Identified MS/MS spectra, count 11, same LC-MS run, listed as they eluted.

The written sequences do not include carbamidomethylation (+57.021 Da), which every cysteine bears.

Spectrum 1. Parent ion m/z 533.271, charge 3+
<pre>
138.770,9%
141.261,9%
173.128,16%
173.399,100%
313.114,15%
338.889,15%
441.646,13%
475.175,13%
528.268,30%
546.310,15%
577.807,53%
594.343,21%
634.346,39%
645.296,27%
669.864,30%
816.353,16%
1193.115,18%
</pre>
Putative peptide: DGSALVM[Oxidation]EGKPQPPR (good)
Matched intensity: 43%
Neutral mass: 1596.791 Da
Peak annotations: 313.114 b(4)-18, 528.268 y(9)(2+), 577.807 y(10)(2+), 594.343 y(5), 634.346 y(11)(2+), 669.864 y(12)(2+)

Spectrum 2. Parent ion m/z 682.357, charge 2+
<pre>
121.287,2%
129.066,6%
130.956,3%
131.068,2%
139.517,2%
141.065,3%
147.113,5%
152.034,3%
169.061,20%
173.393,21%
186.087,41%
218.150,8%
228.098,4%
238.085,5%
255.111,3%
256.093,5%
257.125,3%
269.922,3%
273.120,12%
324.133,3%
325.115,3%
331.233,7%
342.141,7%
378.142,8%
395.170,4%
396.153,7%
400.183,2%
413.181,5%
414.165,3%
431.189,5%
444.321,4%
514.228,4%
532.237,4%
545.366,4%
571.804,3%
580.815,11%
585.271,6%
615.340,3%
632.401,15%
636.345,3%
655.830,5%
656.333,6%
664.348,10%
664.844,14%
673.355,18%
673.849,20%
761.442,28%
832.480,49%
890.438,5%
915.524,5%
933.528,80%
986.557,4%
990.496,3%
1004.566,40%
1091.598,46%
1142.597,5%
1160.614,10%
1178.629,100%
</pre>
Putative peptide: GQSSATAESTLLAK (firm)
Matched intensity: 79%
Neutral mass: 1362.699 Da
Peak annotations: 147.113 y(1), 169.061 b(2)-17, 186.087 b(2), 218.150 y(2), 255.111 b(3)-18, 256.093 b(3)-17, 273.120 b(3), 331.233 y(3), 342.141 b(4)-18, 413.181 b(5)-18, 414.165 b(5)-17, 431.189 b(5), 444.321 y(4), 514.228 b(6)-18, 532.237 b(6), 545.366 y(5), 580.815 y(12)-18(2+), 632.401 y(6), 673.355 p-18(2+), 673.849 p-17(2+), 761.442 y(7), 832.480 y(8), 915.524 y(9)-18, 933.528 y(9), 986.557 y(10)-18, 1004.566 y(10), 1091.598 y(11), 1160.614 y(12)-18, 1178.629 y(12)

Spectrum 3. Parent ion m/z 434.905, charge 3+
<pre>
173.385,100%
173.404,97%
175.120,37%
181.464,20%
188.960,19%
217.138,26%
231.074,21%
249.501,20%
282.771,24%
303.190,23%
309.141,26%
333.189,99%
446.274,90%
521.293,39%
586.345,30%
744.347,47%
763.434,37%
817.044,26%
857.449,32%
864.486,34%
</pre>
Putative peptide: MIGHTGFIISAR (firm)
Matched intensity: 47%
Neutral mass: 1301.693 Da
Peak annotations: 175.120 y(1), 217.138 a(2), 333.189 y(3), 446.274 y(4), 744.347 b(7), 763.434 y(7), 857.449 b(8), 864.486 y(8)

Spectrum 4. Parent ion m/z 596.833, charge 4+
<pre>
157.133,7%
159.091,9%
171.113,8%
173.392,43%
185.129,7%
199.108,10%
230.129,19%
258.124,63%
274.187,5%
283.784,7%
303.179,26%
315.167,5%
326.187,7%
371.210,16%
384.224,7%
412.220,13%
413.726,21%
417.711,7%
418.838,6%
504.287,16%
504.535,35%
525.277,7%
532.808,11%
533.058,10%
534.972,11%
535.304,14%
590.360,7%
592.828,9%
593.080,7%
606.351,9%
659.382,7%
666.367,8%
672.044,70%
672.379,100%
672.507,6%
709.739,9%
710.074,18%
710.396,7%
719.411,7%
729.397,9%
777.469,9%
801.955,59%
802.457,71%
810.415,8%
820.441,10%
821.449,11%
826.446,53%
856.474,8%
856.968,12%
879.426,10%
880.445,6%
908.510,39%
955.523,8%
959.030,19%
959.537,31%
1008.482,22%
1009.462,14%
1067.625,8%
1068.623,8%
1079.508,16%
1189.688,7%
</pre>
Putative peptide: WALPTGGVPSTHILKPPITDQR (good)
Matched intensity: 72%
Neutral mass: 2383.303 Da
Peak annotations: 157.133 internal-AL-28, 159.091 Imm-W, 171.113 internal-PT-28, 185.129 internal-AL, 199.108 internal-PT, 230.129 a(2), 258.124 b(2), 303.179 y(2), 315.167 internal-TGGV, 371.210 b(3), 412.220 internal-PTGGV, 413.726 y(7)(2+), 504.287 y(19)(4+), 504.535 y(19)(4+) iso1, 534.972 y(14)(3+), 535.304 y(14)(3+) iso1, 659.382 y(11)(2+), 672.044 y(19)(3+), 672.379 y(19)(3+) iso1, 709.739 y(20)(3+), 710.074 y(20)(3+) iso1, 729.397 y(6), 801.955 y(14)(2+), 802.457 y(14)(2+) iso1, 826.446 y(7), 908.510 y(17)(2+), 959.030 y(18)(2+), 959.537 y(18)(2+) iso1, 1067.625 y(9), 1068.623 y(9) iso1

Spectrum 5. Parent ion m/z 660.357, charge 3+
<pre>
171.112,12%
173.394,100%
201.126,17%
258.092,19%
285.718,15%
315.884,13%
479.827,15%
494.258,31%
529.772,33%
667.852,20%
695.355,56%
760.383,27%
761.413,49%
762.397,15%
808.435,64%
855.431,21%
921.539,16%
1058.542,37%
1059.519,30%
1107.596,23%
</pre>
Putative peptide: IHHASDVLGGAIIGLCFAK (good)
Matched intensity: 51%
Neutral mass: 1978.049 Da
Peak annotations: 171.112 internal-LG, 201.126 y(2)-17, 494.258 b(10)(2+), 529.772 b(11)(2+), 695.355 y(6), 760.383 b(7), 808.435 y(7), 855.431 b(8)-18, 921.539 y(8), 1058.542 b(11)

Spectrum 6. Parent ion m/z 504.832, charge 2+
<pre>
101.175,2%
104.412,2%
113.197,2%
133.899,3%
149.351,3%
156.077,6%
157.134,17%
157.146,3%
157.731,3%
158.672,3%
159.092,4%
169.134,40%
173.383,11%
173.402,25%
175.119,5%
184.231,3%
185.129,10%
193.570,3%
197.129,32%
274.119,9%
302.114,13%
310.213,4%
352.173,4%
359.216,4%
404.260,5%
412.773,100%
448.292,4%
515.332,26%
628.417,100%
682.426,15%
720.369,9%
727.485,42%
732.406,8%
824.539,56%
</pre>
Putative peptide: LAPVINLLR (firm)
Matched intensity: 77%
Neutral mass: 1007.649 Da
Peak annotations: 157.134 a(2), 169.134 internal-PV-28, 175.119 y(1), 185.129 b(2), 197.129 internal-PV, 310.213 internal-PVI, 404.260 y(7)-17(2+), 412.773 y(7)(2+), 448.292 y(8)(2+), 515.332 y(4), 628.417 y(5), 727.485 y(6), 824.539 y(7)

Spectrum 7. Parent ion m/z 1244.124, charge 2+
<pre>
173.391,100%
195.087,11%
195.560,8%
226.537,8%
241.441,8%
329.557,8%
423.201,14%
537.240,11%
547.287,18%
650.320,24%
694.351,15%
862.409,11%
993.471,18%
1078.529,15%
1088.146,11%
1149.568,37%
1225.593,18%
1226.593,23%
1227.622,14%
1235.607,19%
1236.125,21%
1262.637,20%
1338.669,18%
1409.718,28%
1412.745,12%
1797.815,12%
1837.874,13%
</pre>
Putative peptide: GHLDNISNNLFLGVNNAFGSQAGK (good)
Matched intensity: 58%
Neutral mass: 2486.233 Da
Peak annotations: 195.087 b(2), 423.201 b(4), 537.240 b(5), 547.287 y(6), 650.320 b(6), 694.351 y(7), 862.409 y(9)-17, 993.471 y(10), 1078.529 b(10), 1149.568 y(12), 1225.593 b(11), 1226.593 b(11) iso1, 1235.607 p-17(2+), 1262.637 y(13), 1338.669 b(12), 1409.718 y(14)

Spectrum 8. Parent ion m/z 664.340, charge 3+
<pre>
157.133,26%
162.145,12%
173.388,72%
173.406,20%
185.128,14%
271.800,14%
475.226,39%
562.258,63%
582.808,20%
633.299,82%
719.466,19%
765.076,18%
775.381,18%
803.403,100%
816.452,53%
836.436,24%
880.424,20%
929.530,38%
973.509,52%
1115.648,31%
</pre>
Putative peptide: AIMASAGTAIMGIGIASGENR (good)
Matched intensity: 51%
Neutral mass: 1989.998 Da
Peak annotations: 157.133 a(2), 185.128 b(2), 475.226 y(4), 562.258 y(5), 633.299 y(6), 803.403 y(8), 973.509 y(10)

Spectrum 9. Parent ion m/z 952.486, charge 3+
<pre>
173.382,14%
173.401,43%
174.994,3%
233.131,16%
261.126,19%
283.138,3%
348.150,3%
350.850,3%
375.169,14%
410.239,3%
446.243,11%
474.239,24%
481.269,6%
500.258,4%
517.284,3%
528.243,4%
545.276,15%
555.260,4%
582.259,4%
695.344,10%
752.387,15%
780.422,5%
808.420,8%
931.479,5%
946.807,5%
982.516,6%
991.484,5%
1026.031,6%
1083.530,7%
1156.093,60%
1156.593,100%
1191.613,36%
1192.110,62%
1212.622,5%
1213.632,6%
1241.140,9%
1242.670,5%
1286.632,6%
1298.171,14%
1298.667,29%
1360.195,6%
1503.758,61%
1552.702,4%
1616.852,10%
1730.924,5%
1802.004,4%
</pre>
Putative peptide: M[Oxidation]LNVAPYSYALLPGHGTFLDNYALAK (good)
Matched intensity: 80%
Neutral mass: 2854.436 Da
Peak annotations: 233.131 a(2), 261.126 b(2), 375.169 b(3), 410.239 b(4)-64, 446.243 a(4), 474.239 b(4), 517.284 a(5), 528.243 b(5)-17, 545.276 b(5), 582.259 internal-PYSYA, 695.344 y(13)-17(2+), 752.387 y(14)(2+), 946.807 p-17(3+), 982.516 y(18)(2+), 991.484 b(9)-64, 1026.031 y(19)(2+), 1156.093 y(21)(2+), 1156.593 y(21)(2+) iso1, 1191.613 y(22)(2+), 1192.110 y(22)(2+) iso1, 1212.622 y(11), 1213.632 y(11) iso1, 1241.140 y(23)(2+), 1298.171 y(24)(2+), 1298.667 y(24)(2+) iso1, 1503.758 y(14), 1616.852 y(15)

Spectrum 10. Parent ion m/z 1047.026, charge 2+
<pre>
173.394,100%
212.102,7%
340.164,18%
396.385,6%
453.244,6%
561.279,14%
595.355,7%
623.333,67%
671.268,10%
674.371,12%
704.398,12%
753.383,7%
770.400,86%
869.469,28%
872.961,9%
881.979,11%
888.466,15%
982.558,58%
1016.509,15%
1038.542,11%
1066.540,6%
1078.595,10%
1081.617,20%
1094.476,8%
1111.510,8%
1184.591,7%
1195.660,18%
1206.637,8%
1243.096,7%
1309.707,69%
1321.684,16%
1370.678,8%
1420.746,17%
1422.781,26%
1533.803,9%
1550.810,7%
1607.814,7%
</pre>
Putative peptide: SDEPNQINNVLVFPGFFR (good)
Matched intensity: 60%
Neutral mass: 2092.037 Da
Peak annotations: 212.102 internal-PN, 340.164 internal-PNQ, 453.244 internal-PNQI, 623.333 y(5), 671.268 b(6), 753.383 y(6)-17, 770.400 y(6), 869.469 y(7), 872.961 y(15)-17(2+), 982.558 y(8), 1081.617 y(9), 1094.476 b(10)-17, 1111.510 b(10), 1195.660 y(10), 1309.707 y(11), 1422.781 y(12), 1533.803 y(13)-17

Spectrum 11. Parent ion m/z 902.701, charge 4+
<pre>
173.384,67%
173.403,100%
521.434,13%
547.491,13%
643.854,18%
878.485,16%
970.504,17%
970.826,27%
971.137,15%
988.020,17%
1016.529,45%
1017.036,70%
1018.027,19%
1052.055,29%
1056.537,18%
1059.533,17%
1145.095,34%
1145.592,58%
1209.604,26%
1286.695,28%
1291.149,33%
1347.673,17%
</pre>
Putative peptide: ANGSIANASGALYEWAGGYAFHLPTVADAGKIEASK (good)
Matched intensity: 56%
Neutral mass: 3606.775 Da
Peak annotations: 643.854 y(13)(2+), 970.504 y(28)(3+), 988.020 y(19)(2+), 1016.529 y(20)(2+), 1017.036 y(20)(2+) iso1, 1052.055 y(21)(2+), 1145.095 y(22)(2+), 1145.592 y(22)(2+) iso1, 1209.604 y(23)(2+), 1286.695 y(13), 1291.149 y(24)(2+), 1347.673 y(25)(2+)

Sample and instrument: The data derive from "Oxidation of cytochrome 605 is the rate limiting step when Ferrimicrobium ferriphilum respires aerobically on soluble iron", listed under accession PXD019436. The sample is from Ferrimicrobium acidiphilum DSM 19497. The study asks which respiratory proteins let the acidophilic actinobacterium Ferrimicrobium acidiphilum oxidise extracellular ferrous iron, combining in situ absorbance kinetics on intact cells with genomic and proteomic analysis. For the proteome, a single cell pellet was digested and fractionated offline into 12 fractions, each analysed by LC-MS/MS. Sample conditions: run type: fraction series; strain: DSM 19497; material: cells; fraction: basic reverse phase fraction 04. Protease for the digest: trypsin. Note that the data were acquired on Orbitrap Fusion with HCD fragmentation.